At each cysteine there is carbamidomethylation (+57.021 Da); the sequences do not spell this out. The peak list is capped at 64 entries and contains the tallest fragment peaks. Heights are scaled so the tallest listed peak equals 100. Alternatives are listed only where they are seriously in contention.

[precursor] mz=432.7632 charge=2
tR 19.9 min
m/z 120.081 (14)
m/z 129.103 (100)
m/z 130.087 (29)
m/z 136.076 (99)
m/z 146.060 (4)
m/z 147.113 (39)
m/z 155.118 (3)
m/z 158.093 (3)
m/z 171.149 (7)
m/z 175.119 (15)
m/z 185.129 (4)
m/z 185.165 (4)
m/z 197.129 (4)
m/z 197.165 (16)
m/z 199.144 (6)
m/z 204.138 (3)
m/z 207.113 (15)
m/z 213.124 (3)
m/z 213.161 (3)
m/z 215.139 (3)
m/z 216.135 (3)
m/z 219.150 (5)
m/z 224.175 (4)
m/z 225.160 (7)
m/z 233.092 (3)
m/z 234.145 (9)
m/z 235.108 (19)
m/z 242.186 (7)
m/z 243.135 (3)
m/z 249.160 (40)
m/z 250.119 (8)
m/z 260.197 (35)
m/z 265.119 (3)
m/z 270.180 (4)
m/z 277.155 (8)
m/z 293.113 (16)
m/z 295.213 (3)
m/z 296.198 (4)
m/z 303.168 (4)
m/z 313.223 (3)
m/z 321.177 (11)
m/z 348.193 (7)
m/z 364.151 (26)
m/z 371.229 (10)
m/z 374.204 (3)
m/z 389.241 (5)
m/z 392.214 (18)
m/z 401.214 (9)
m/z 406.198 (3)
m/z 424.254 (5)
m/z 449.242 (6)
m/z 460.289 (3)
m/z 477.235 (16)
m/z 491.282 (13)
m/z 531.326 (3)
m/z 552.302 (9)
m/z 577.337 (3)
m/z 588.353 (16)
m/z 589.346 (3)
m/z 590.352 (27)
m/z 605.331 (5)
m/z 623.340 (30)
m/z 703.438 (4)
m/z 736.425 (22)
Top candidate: KLAYEIK (99%)
PTMs: none | Chemical formula: C41H69N9O11 | Calculated monoisotopic mass: 863.5117 Da | Precursor error: +0.2 ppm | Backbone bonds with an ion: 6 of 6 | Precursor neutral mass: 863.512 Da | Order not fixed by the main ion series: none
Annotation:
m/z 120.081 (14) n/a
m/z 129.103 (100) y1-18
m/z 130.087 (29) y1-17
m/z 136.076 (99) immonium Y
m/z 146.060 (4) n/a
m/z 147.113 (39) y1
m/z 155.118 (3) n/a
m/z 158.093 (3) n/a
m/z 171.149 (7) n/a
m/z 175.119 (15) n/a
m/z 185.129 (4) n/a
m/z 185.165 (4) n/a
m/z 197.129 (4) n/a
m/z 197.165 (16) n/a
m/z 199.144 (6) n/a
m/z 204.138 (3) n/a
m/z 207.113 (15) n/a
m/z 213.124 (3) n/a
m/z 213.161 (3) n/a
m/z 215.139 (3) n/a
m/z 216.135 (3) n/a
m/z 219.150 (5) n/a
m/z 224.175 (4) b2-18
m/z 225.160 (7) b2-17
m/z 233.092 (3) n/a
m/z 234.145 (9) n/a
m/z 235.108 (19) n/a
m/z 242.186 (7) b2
m/z 243.135 (3) n/a
m/z 249.160 (40) n/a
m/z 250.119 (8) n/a
m/z 260.197 (35) y2
m/z 265.119 (3) n/a
m/z 270.180 (4) n/a
m/z 277.155 (8) n/a
m/z 293.113 (16) n/a
m/z 295.213 (3) b3-18
m/z 296.198 (4) b3-17
m/z 303.168 (4) b5(2+)
m/z 313.223 (3) b3
m/z 321.177 (11) n/a
m/z 348.193 (7) int LAY
m/z 364.151 (26) int AYE
m/z 371.229 (10) y3-18
m/z 374.204 (3) n/a
m/z 389.241 (5) y3
m/z 392.214 (18) n/a
m/z 401.214 (9) n/a
m/z 406.198 (3) int YEI
m/z 424.254 (5) precursor-17(2+)
m/z 449.242 (6) n/a
m/z 460.289 (3) n/a
m/z 477.235 (16) int LAYE
m/z 491.282 (13) n/a
m/z 531.326 (3) n/a
m/z 552.302 (9) y4
m/z 577.337 (3) a5
m/z 588.353 (16) n/a
m/z 589.346 (3) n/a
m/z 590.352 (27) n/a
m/z 605.331 (5) b5
m/z 623.340 (30) y5
m/z 703.438 (4) n/a
m/z 736.425 (22) y6
Probably co-isolated: YIVVASSK (2+), giving y2 (234.15) | b2 (277.16) | y3 (321.18) | y4 (392.21) | y5 (491.28) | y6 (590.35) | y7 (703.44)

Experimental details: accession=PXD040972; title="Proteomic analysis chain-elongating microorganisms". Conditions of this sample: organism: Clostridium kluyveri-dominated enrichment culture; material: cell pellet; medium: mineral medium. The peptides come from proteins digested with trypsin. Instrument = Q Exactive; fragmentation = HCD.